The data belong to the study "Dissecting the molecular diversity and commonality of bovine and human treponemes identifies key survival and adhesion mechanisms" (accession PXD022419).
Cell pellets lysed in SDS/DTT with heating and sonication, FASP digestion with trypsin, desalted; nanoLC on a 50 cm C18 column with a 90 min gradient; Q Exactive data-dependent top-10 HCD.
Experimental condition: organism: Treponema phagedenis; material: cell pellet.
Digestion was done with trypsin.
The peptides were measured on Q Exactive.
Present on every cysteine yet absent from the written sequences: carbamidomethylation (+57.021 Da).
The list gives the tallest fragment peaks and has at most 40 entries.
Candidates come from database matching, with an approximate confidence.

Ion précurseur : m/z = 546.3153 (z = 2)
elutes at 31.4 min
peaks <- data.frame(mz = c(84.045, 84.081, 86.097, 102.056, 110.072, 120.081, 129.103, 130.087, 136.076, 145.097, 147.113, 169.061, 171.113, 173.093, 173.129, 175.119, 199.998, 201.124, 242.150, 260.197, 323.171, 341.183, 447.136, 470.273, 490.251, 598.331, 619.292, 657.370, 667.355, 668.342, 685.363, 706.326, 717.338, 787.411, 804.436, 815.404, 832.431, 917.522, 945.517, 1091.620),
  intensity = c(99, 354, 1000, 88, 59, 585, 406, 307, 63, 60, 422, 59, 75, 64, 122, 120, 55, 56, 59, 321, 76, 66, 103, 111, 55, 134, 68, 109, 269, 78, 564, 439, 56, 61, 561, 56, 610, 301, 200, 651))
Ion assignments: 84.045 [immonium E-H2O], 84.081 [immonium K-NH3], 86.097 [immonium L/I], 102.056 [immonium E], 120.081 [immonium F], 129.103 [y1-H2O], 130.087 [y1-NH3], 147.113 [y1], 260.197 [y2], 470.273 [b4], 598.331 [b5], 657.370 [a6], 667.355 [b6-H2O], 668.342 [b6-NH3], 685.363 [b6], 804.436 [a7], 815.404 [b7-NH3], 832.431 [b7], 917.522 [a8], 945.517 [b8], 1091.620 [parent]
Proposed sequence: RLAEQSFLK
How sure: 99%
Chemical formula: C49H82N14O14
Theoretical neutral mass: 1090.6135 Da
Precursor mass error: +2.3 ppm
Intensity explained: 81%
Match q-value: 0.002
Measured neutral mass: 1090.616 Da